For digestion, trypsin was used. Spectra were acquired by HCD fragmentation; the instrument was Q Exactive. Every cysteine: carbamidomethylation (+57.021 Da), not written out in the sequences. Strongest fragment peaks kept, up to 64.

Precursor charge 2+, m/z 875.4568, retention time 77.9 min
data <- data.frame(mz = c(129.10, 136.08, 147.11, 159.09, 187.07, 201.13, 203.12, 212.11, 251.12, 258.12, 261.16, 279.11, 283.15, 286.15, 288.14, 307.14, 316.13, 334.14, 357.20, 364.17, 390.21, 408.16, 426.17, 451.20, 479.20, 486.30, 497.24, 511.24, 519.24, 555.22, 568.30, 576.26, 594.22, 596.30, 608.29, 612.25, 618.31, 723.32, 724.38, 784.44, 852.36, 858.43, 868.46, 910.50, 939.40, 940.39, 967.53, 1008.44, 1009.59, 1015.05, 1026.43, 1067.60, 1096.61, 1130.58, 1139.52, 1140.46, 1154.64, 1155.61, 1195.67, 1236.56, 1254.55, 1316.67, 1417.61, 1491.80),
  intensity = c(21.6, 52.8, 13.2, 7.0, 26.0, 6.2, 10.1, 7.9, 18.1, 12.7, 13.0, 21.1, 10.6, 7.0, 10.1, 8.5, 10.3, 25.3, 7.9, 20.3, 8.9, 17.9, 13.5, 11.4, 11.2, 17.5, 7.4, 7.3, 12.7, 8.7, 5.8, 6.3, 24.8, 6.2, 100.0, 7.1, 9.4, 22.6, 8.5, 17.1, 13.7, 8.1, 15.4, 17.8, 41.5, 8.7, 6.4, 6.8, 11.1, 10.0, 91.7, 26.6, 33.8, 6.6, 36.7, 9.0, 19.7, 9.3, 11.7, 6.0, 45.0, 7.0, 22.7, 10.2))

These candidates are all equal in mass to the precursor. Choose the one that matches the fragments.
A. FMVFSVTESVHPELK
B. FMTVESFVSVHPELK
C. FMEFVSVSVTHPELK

Answer C: FMEFVSVSVTHPELK.

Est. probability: 99%
Fragment assignments:
y1-H2O	129.10
y1	147.11
a2	251.12
b3	408.16
y4	486.30
b4	555.22
b6-H2O	723.32
y8	910.50
y9	1009.59
y10	1096.61
y11	1195.67
Likely interfering peptide: EGFYDLSSEDPFGCK/2 at m/z 875.88, with b2 187.07, y2 307.14, b3 334.14, y3 364.17, y4 511.24, y5 608.29, y7 852.36, y9 1026.43, y11 1254.55, y12 1417.61